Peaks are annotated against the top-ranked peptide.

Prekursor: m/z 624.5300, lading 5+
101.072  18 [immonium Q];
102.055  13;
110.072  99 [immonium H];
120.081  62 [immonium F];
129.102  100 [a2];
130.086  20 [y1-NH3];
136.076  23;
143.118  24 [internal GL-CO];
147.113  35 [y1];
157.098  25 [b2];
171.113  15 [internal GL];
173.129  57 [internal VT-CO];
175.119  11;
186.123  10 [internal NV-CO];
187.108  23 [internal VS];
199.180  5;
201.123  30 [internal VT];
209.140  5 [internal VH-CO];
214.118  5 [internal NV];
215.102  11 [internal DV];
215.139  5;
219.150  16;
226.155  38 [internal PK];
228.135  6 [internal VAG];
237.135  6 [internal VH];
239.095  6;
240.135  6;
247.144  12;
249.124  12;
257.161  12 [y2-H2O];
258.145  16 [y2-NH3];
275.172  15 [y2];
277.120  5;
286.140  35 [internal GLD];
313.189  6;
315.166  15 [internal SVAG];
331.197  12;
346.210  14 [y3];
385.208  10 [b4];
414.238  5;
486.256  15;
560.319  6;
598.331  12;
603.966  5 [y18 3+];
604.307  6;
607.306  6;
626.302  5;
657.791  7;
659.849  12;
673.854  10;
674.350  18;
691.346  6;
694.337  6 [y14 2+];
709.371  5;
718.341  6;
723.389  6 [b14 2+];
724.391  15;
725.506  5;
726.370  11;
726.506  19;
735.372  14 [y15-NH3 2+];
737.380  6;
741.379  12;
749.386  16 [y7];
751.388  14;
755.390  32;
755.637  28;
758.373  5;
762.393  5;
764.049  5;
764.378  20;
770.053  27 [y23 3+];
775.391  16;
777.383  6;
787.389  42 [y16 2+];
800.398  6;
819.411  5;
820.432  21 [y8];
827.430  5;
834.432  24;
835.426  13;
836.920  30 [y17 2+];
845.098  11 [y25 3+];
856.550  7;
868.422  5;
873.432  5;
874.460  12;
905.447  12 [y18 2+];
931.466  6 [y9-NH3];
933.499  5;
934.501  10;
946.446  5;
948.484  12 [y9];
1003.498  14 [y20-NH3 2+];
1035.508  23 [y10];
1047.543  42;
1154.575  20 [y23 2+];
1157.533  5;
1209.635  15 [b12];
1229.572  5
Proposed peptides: {"VGLDVTPKPTSNVHVSVAGSHSQAANFAAQK picked at isotope +1": "90%"}
Modifications: none; Chemical formula: C135H217N41O44; Theoretical neutral mass: 3116.6003 Da; Bonds covered: 16 of 30; Source protein: Perforin-1 (PRF1, P14222); Residues the ladder does not order: V1-G2, L3-D4, V5-T6, P7-K8, P9-N12, S16-V17, A18-H21, A25-A28

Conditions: The sample was taken from Homo sapiens. Digestion protease: trypsin. Fragmentation used: HCD.